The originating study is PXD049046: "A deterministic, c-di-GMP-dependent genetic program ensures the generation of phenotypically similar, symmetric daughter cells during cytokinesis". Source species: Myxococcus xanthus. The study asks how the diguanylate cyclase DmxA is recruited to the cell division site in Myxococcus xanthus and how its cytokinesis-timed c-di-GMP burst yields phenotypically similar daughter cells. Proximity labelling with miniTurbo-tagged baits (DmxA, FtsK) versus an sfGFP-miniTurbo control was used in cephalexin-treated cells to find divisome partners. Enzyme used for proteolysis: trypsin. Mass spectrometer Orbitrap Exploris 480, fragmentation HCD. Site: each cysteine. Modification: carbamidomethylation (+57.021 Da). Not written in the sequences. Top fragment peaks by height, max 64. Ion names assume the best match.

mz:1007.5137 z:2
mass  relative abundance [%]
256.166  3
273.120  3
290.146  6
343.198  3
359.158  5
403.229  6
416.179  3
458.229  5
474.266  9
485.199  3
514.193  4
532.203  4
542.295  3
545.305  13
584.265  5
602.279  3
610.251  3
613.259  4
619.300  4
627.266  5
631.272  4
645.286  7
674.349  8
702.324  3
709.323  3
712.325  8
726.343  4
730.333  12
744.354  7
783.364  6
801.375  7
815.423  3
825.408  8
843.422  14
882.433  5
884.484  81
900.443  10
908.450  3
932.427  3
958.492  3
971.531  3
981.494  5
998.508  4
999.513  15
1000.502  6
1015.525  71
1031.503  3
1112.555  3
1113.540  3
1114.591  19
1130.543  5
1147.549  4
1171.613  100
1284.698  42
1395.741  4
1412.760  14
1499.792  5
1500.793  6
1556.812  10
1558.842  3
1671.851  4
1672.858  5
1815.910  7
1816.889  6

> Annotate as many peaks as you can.
256.166	b3+
273.120	y2-NH3+
290.146	y2+
343.198	b4+
359.158	internal-VGSD
403.229	y3+
458.229	b5+
474.266	y4+
545.305	y5+
584.265	b7-H2O+
602.279	b7+
674.349	y6+
712.325	b8-H2O+
730.333	b8+
815.423	a9+
825.408	b9-H2O+
843.422	b9+
882.433	b10-H2O+
884.484	y8+
900.443	b10+
908.450	y18++
981.494	b11-H2O+
998.508	parent-H2O++
999.513	b11+
1015.525	y9+
1114.591	y10+
1130.543	b12+
1171.613	y11+
1284.698	y12+
1395.741	y13-NH3+
1412.760	y13+
1499.792	y14+
1500.793	y14+ 13C
1556.812	y15+
1671.851	y16+
1672.858	y16+ 13C

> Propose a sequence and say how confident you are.
1) VVGSDGSQLGVMPLEAALDR 0.99

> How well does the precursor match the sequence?
The calculated value is m/z 1007.5173, and the resulting error is -3.6 ppm.

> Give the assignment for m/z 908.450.
The ion y18++ accounts for m/z 908.450: the last 18 residues (GSDGSQLGVMPLEAALDR), charge 2+.

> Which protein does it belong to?
Translation initiation factor IF-3 (infC, P48516), residues 28 to 47.